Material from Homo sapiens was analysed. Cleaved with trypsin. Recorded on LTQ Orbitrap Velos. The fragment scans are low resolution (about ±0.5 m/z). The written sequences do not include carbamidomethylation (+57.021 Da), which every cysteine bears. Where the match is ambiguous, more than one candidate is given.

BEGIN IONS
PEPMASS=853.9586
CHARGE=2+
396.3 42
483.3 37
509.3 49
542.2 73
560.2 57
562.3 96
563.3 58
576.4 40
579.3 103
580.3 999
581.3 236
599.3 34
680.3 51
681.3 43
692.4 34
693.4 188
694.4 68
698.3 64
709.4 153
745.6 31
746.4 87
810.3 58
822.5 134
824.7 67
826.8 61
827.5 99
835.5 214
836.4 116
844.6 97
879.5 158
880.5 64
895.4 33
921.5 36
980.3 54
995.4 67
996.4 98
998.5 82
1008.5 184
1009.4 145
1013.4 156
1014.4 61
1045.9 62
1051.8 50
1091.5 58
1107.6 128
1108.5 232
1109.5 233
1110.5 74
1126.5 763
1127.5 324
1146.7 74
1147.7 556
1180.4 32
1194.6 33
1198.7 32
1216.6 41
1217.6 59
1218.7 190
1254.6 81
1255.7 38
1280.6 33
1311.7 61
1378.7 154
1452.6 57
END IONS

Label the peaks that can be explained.
m/z 396.3: y3 +NTR(+6)
m/z 509.3: y4 +I
m/z 709.4: y6 +SL
m/z 822.5: y7 +I
m/z 921.5: y8 +V
m/z 1147.7: y10 +PE
m/z 1218.7: y11 +A
m/z 1378.7: y12 +C
m/z 746.4: y13²⁺ +L
m/z 560.2: b5
m/z 998.5: b9
m/z 1198.7: b11 +SL
m/z 1311.7: b12 +I
m/z 692.4: y6-NH3
m/z 542.2: b5-H2O

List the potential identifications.
1. NTLCAPEVISLINTR(+6), 90%

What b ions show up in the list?
b5, b9, b11 and b12.

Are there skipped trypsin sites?
No site was missed.

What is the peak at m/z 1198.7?
Peak m/z 1198.7 -> b11: the first 11 residues (NTLCAPEVISL), charge 1+.